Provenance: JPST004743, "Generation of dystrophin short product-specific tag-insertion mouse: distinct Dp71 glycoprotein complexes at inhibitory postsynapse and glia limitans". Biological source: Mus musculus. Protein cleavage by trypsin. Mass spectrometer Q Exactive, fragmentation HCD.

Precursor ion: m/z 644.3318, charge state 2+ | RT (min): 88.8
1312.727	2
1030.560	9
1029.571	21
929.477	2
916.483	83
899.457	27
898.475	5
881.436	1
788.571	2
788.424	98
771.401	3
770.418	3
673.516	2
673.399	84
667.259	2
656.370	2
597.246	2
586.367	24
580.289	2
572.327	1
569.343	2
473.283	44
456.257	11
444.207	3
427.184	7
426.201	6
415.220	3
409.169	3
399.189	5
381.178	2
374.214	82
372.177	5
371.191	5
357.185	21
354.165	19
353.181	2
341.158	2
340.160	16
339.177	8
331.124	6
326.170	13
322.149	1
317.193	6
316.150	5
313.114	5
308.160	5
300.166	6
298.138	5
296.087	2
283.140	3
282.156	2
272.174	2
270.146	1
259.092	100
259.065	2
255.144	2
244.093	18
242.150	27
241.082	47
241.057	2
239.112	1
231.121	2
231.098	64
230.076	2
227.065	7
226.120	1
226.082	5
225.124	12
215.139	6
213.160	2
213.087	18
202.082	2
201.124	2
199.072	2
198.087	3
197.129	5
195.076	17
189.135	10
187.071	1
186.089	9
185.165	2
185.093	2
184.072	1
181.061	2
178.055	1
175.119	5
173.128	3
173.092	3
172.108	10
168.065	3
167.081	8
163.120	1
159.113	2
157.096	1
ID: EEIQDSLVGQR[+14.0157]
Conf.: 90%
PTMs: methylation on R11; Formula: C53H90N16O21; Explained intensity: 80%; Bond coverage: 9 of 10; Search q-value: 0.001; Protein match: Serine/threonine-protein kinase MARK2 (Mark2, Q05512); Residues: 340-350
Assignments:
| m/z | ion |
|---|---|
| 157.096 | int VG |
| 172.108 | y1-17 |
| 173.128 | int SL-28 |
| 185.165 | int LV-28 |
| 186.089 | int GQ |
| 189.135 | y1 |
| 201.124 | int SL |
| 213.160 | int LV |
| 231.098 | a2 |
| 241.082 | b2-18 |
| 242.150 | int IQ |
| 244.093 | int QD |
| 259.092 | b2 |
| 298.138 | int DSL-18 |
| 300.166 | y2-17 |
| 313.114 | int QDS-18 |
| 316.150 | int DSL |
| 317.193 | y2 |
| 331.124 | int QDS |
| 353.181 | int EIQ-18 |
| 354.165 | b3-18 |
| 357.185 | y3-17 |
| 371.191 | int EIQ |
| 372.177 | b3 |
| 374.214 | y3 |
| 415.220 | int DSLV |
| 444.207 | int IQDS |
| 456.257 | y4-17 |
| 473.283 | y4 |
| 569.343 | y5-17 |
| 586.367 | y5 |
| 597.246 | b5-18 |
| 656.370 | y6-17 |
| 673.399 | y6 |
| 770.418 | y7-18 |
| 771.401 | y7-17 |
| 788.424 | y7 |
| 898.475 | y8-18 |
| 899.457 | y8-17 |
| 916.483 | y8 |
| 1029.571 | y9 |